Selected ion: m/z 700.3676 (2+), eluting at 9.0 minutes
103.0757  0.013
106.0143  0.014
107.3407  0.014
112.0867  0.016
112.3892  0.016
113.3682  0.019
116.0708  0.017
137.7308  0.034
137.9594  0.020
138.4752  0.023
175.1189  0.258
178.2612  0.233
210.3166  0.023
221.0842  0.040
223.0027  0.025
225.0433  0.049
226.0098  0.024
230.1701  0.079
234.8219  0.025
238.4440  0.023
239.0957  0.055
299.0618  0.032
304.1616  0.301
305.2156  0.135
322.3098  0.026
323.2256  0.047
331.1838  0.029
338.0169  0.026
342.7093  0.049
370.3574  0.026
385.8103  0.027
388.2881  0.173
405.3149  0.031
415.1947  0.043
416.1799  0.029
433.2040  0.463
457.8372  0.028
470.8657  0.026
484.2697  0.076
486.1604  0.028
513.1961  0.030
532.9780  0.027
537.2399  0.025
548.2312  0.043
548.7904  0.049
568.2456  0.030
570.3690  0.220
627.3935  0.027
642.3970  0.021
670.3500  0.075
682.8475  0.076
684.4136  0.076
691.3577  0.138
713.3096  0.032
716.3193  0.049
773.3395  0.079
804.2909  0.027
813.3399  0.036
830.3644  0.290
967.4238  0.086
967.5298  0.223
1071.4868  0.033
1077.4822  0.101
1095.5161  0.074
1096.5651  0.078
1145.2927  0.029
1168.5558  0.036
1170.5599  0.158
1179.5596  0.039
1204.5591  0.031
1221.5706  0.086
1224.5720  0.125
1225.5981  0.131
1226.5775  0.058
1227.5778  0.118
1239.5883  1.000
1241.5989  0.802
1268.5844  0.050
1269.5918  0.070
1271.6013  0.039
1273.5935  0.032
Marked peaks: 175.1189 y1 | 304.1616 y2 | 433.2040 y3 | 548.2312 y4 | 716.3193 y6 | 773.3395 y7 | 830.3644 y8 | 967.4238 y9 | 570.3690 b2 | 627.3935 b3 | 684.4136 b4 | 967.5298 b7 | 484.2697 b7++ | 1096.5651 b8 | 548.7904 b8++ | 415.1947 y3-H2O | 416.1799 y3-NH3 | 813.3399 y8-NH3 | 405.3149 a1 | 691.3577 parent-H2O++ | 112.0867 imm(R-NH3) | 305.2156 whole tag
Call: K[TMTpro]HGGPADEER
Match probability: 55%
Other possibilities: [TMTpro]-KHGGPADEER 40%
The doubt is over which residue is modified.
Protein match: Superoxide dismutase [Cu-Zn] (Sod1, P08228); Residues: 71-80; Neutral mass: 1398.721 Da

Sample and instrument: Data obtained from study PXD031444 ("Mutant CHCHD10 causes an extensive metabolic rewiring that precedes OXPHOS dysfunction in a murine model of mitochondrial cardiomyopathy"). Derived from Mus musculus. The sample: material: heart. Proteins were digested with trypsin. Acquired on Orbitrap Fusion Lumos with HCD.